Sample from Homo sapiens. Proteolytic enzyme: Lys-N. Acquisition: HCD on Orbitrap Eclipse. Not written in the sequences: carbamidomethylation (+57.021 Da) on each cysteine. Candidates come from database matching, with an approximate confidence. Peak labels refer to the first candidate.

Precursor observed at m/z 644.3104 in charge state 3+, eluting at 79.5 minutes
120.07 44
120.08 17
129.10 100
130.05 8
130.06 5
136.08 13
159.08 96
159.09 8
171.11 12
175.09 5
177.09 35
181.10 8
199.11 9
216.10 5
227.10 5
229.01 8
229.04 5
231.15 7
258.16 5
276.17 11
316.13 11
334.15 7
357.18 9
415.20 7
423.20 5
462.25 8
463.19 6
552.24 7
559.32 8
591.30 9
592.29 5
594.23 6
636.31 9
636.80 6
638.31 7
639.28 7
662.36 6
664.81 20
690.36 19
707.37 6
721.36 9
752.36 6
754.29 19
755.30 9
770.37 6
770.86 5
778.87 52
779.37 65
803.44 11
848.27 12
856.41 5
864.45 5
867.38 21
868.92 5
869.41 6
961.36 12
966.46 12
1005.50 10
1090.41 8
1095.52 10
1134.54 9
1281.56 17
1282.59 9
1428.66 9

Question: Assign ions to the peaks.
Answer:
y1 +T	120.07
y2 +G	177.09
b2 +KF	276.17
b3 +W	462.25
b4 +E	591.30
b5 +V	690.36
b6 +I	803.44
b8 +SD	1005.50
b9 +E	1134.54
b10^2 +H	636.31
b11^2 +G	664.81
b12^2 +I	721.36
b13^2 +D	778.87
y2-H2O	159.08
y4-H2O	357.18
y8-H2O	779.37
b2-H2O	258.16
b13-NH3^2	770.37
b15-H2O^2	868.92
b15-NH3^2	869.41
a5	662.36
p-H2O^3	638.31
int. GI	171.11
int. PT-H2O	181.10
int. PT	199.11
int. WE	316.13
int. FW	334.15
int. WEV	415.20
int. HGID	423.20
int. FWE	463.19
Imm-F	120.08
Imm-W	159.09

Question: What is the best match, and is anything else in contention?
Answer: KFWEVISDEHGIDPTGT (prob. 0.99)